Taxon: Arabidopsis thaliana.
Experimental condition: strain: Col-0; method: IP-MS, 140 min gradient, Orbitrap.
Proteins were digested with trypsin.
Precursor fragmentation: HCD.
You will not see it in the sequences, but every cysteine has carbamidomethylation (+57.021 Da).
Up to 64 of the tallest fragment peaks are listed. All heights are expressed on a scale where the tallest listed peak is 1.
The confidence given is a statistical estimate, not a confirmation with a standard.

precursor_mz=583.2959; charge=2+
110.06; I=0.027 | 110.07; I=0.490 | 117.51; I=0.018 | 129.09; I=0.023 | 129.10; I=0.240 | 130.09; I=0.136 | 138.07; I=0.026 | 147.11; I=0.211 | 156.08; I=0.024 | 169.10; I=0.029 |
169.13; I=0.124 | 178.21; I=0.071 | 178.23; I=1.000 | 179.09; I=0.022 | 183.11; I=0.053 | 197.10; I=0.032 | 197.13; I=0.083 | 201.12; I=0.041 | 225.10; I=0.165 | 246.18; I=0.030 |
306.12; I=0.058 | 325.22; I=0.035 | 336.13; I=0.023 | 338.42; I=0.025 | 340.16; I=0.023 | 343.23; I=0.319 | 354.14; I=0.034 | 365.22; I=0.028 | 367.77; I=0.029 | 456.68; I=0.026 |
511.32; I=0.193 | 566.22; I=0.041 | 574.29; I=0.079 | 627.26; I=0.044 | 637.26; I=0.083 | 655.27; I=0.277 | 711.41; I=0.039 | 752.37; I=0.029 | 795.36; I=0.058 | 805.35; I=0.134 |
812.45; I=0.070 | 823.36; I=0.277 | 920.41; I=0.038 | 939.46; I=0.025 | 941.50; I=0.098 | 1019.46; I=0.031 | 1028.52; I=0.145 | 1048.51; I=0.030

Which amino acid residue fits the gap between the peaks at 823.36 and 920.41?
Observed 97.05, residue mass 97.05, matched to proline (P).

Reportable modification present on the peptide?
No modifications to list.

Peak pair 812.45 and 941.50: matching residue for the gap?
Gap of 129.05 observed, consistent with residue mass 129.04 for glutamate (E).

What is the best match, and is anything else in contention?
HSETEAPAPVK
How sure: almost certain
Also possible: none close

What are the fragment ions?
110.07: immonium H
129.10: y(1)-H2O
130.09: y(1)-NH3
147.11: y(1)
169.10: AP internal
169.13: PV-CO internal
197.10: a(2)
197.13: PV internal
225.10: b(2)
246.18: y(2)
325.22: y(3)-H2O
336.13: b(3)-H2O
343.23: y(3)
354.14: b(3)
365.22: PAPV internal
511.32: y(5)
566.22: b(5)-H2O
574.29: p-H2O^2
637.26: b(6)-H2O
655.27: b(6)
711.41: y(7)
795.36: a(8)
805.35: b(8)-H2O
812.45: y(8)
823.36: b(8)
920.41: b(9)
941.50: y(9)
1028.52: y(10)

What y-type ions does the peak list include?
y1, y2, y3, y5, y7, y8, y9 and y10.

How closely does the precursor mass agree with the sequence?
Theoretical m/z = 583.2960, thus error = -0.2 ppm.